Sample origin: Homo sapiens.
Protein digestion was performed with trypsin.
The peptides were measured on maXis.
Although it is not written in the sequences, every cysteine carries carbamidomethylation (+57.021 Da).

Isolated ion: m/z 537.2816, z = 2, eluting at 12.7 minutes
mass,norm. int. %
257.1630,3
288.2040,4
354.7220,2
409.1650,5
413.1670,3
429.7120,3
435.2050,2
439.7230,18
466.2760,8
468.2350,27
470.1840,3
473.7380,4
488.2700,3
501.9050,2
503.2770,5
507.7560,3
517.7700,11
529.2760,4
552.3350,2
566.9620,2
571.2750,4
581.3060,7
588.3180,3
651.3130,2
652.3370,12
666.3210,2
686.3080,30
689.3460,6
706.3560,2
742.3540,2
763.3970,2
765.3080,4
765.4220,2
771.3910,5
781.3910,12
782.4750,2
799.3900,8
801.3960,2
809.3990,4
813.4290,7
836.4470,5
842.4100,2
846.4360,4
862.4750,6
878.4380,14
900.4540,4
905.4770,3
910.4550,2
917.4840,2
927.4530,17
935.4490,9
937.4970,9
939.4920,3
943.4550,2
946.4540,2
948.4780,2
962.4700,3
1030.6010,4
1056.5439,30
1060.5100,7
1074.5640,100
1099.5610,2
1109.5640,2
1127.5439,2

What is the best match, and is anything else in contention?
{"LRDADDLQK": "98%"}

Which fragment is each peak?
686.3080  b6
927.4530  b8
781.3910  b7-H2O
799.3900  b7
689.3460  y6
503.2770  y4
771.3910  a7
571.2750  b5
943.4550  y8-NH3

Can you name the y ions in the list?
y4 and y6.

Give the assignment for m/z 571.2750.
The ion b5 accounts for m/z 571.2750: the first 5 residues (LRDAD), charge 1+.

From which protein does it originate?
Apolipoprotein E (APOE, P02649), residues 167 to 175.

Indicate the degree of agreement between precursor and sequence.
m/z (calc) = 537.2829; error = -2.5 ppm.